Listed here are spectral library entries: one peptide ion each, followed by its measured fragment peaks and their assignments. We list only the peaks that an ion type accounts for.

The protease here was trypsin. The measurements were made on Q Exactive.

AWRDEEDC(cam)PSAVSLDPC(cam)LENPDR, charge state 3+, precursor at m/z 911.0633
201.1234 4 internal-SL
230.0960 4 internal-C(cam)P-CO
238.1188 18 internal-PSA-H2O
256.1295 8 internal-PSA
258.0906 15 internal-C(cam)P
258.1243 3 b_2
258.1454 3 internal-SAV
316.1505 4 internal-SLD
355.1968 3 internal-PSAV
387.1986 18 y_3
414.2246 3 b_3
415.2184 3 internal-VSLD
501.2427 17 y_4
630.2851 10 y_5
658.2933 3 b_5
743.3686 4 y_6
787.3357 5 b_6
902.3638 19 b_7
1000.4526 100 y_8
1062.3938 29 b_8
1115.4785 28 y_9
1228.4717 3 b_10-H2O
1228.5630 9 y_10
1246.4791 4 b_10
1289.5216 2 a_11
1315.5967 26 y_11
1317.5153 16 b_11
1388.5868 8 a_12
1414.6587 3 y_12
1416.5818 4 b_12
1417.5879 4 b_12 isotope
1731.7272 9 b_15
Match confidence: 99%

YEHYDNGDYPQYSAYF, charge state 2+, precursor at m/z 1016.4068
166.0863 22 y_1
304.1288 23 internal-YSA-H2O
322.1398 17 internal-YSA
329.1491 99 y_2
389.1815 46 internal-YPQ
430.1716 18 b_3
708.2621 18 b_5
710.3152 12 internal-PQYSAY
875.3919 13 y_7
879.3250 13 b_7
994.3540 74 b_8
1129.4224 17 a_9
1140.3911 12 b_9-NH3
1157.4167 100 b_9
1382.5253 54 b_11
Match confidence: 99%

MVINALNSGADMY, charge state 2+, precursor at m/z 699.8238
104.0534 100 M immonium
136.0758 69 Y immonium
182.0814 54 y_1
203.1214 36 a_2
216.0980 4 internal-SGA
231.1166 21 b_2
244.0928 6 internal-GAD
299.1714 18 internal-INA
313.1216 14 y_2
331.1249 15 internal-SGAD
344.1998 4 b_3
412.2569 4 internal-INAL
512.2546 5 b_5-NH3
529.2806 27 b_5
625.3392 4 b_6-NH3
642.3628 4 b_6
Match confidence: 99%

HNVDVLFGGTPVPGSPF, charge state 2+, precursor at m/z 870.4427
120.0810 23 F immonium
155.0816 6 internal-PG
157.0973 3 internal-SP-CO
167.0812 4 internal-SP-H2O
185.0923 12 internal-SP
213.1598 6 internal-VL
242.1134 23 internal-PGS
252.1091 3 b_2
263.1389 100 y_2
332.1596 5 y_3-H2O
350.1707 5 y_3
466.2036 5 b_4
504.2455 51 y_5
565.2728 12 b_5
678.3560 12 b_6
825.4223 4 b_7
939.4712 4 b_9
1022.5054 3 b_10-H2O
1040.5168 5 b_10
1208.6344 3 a_12
1236.6332 17 b_12
1477.7396 3 b_15
Match confidence: 99%

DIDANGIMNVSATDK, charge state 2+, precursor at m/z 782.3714
129.1025 8 y_1-H2O
130.0865 5 y_1-NH3
147.1130 7 y_1
159.0767 7 internal-SA
172.0719 4 internal-NG
187.0715 10 internal-DA
201.1235 100 a_2
229.1185 31 b_2
243.1089 3 internal-ANG
246.0908 4 internal-MN
262.1400 8 y_2
285.1561 4 internal-NGI
300.1555 1 internal-IDA
301.1146 4 internal-DAN
326.1343 2 b_3-H2O
344.1453 33 b_3
345.1595 2 internal-MNV
358.1358 9 internal-DANG
363.1876 13 y_3
375.1512 1 internal-SATD
415.1823 5 b_4
434.2250 10 y_4
503.2478 3 y_5-H2O
512.1989 2 b_5-NH3
521.2571 30 y_5
569.2206 4 b_6-NH3
586.2474 4 b_6
620.3268 7 y_6
717.3416 1 y_7-NH3
734.3688 15 y_7
847.3971 3 y_8-H2O
865.4090 32 y_8
978.4932 9 y_9
1035.5139 15 y_10
1132.5333 1 y_11-NH3
1149.5599 10 y_11
1220.5916 4 y_12
1318.6000 2 y_13-NH3
1335.6207 7 y_13
Match confidence: 99%

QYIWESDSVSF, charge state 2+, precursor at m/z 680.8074
101.0716 2 a_1
102.0557 2 E immonium
120.0812 73 F immonium
136.0759 6 Y immonium
159.0919 26 W immonium
159.1129 5 internal-SV-CO
166.0865 100 y_1
169.0972 2 internal-SV-H2O
187.1080 7 internal-SV
203.0664 2 internal-SD
235.1079 13 y_2-H2O
253.1183 79 y_2
256.1292 1 internal-SVS-H2O
264.1343 12 a_2
272.0880 7 internal-SDS-H2O
274.1186 9 b_2-H2O
274.1399 4 internal-SVS
275.1023 2 b_2-NH3
290.0982 1 internal-SDS
292.1294 16 b_2
300.1710 5 internal-IW
316.1291 15 internal-WE
385.1515 2 internal-WES-H2O
387.2029 6 b_3-H2O
388.1871 5 b_3-NH3
403.1614 6 internal-WES
405.2136 18 b_3
429.2139 4 internal-IWE
518.1899 3 internal-WESD
574.2670 8 b_4-NH3
591.2938 1 b_4
702.3248 3 b_5-H2O
720.3354 5 b_5
922.3941 2 b_7
991.4162 5 b_8-H2O
Match confidence: 99%